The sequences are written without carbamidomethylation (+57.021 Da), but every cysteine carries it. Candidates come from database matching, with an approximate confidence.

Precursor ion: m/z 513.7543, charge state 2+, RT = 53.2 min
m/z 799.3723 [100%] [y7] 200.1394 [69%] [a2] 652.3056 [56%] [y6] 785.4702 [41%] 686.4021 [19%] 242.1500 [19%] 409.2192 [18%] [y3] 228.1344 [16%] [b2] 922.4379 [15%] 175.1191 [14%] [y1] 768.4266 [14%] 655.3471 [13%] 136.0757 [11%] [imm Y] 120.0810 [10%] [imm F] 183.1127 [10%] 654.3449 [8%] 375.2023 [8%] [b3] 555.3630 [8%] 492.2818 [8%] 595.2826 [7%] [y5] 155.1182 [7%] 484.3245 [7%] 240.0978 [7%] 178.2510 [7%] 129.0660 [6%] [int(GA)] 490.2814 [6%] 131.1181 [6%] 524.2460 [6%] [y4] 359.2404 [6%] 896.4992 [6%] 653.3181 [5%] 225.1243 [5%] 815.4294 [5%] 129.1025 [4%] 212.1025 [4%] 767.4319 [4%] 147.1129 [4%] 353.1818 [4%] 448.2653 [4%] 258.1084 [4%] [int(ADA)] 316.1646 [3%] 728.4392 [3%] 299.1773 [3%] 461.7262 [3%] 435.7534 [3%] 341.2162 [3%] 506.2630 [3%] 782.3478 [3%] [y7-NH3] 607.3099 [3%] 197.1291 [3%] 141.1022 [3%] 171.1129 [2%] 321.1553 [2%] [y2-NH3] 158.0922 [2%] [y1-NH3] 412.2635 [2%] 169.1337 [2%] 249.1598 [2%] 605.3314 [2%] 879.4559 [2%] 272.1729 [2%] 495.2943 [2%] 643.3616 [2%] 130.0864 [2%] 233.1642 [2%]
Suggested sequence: NLFGADAYR, probability 0.99
Modifications: none | Intensity explained: 53% | Bond coverage: 6 of 8 | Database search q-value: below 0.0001 | Residues whose order the peaks leave open: N1-L2, A7-Y8
Probably mixed in: LQVMAPIVR (2+), giving b2 242.15, b3 341.22, y4 484.32, y5 555.36, y6 686.40, y7 785.47

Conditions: Sample source (organism): Moorella thermoacetica ATCC 39073. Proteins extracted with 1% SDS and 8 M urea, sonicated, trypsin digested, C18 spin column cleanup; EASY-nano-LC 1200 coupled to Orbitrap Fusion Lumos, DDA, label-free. Recorded for this sample: strain: ATCC 39073. Enzymatic digestion was performed using trypsin. Fragmentation: HCD; instrument: Orbitrap Fusion Lumos.